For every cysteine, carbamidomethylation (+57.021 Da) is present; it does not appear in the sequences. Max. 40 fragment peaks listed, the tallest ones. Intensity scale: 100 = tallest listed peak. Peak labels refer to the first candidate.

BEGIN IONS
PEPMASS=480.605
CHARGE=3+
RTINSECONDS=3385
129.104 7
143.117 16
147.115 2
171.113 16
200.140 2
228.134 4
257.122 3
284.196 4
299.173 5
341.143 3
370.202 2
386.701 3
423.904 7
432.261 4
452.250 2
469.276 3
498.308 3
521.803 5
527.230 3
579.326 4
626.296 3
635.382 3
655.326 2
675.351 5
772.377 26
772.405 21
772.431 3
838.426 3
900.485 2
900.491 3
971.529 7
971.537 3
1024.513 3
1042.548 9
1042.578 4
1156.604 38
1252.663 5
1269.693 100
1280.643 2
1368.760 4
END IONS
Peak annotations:
- 147.115: y1 +K
- 432.261: y3 +WV
- 675.351: y6 +GAD
- 772.405: y7 +P
- 386.701: y7^2
- 900.491: y8 +K
- 971.529: y9 +A
- 1042.578: y10 +A
- 1156.604: y11 +N
- 1269.693: y12 +L
- 423.904: y12^3
- 1368.760: y13 +V
- 171.113: b2 +AV
- 284.196: b3 +L
- 469.276: b5 +NA
- 129.104: y1-H2O
- 1252.663: y12-NH3
- 452.250: b5-NH3
- 143.117: a2
- 200.140: int(AK)
- 228.134: int(LN)
- 257.122: int(NAA)
- 299.173: int(LNA)
- 341.143: int(PGAD)
- 626.296: int(PGADWV)
Best hit: AVLNAAKPGADWVK (confidence 0.99)
Mods: none
Calculated monoisotopic mass: 1438.7932 Da
Explained intensity: 79%
Backbone bonds with an ion: 10 of 13
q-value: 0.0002
Organism: Fasciola hepatica

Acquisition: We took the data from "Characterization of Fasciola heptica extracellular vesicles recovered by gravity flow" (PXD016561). Organism of origin: Fasciola hepatica. Recorded for this sample: material: extracellular vesicles from excretory-secretory products; time: adult stage, 5 h culture; extract: gravity flow dialysis isolation. The protease used was trypsin.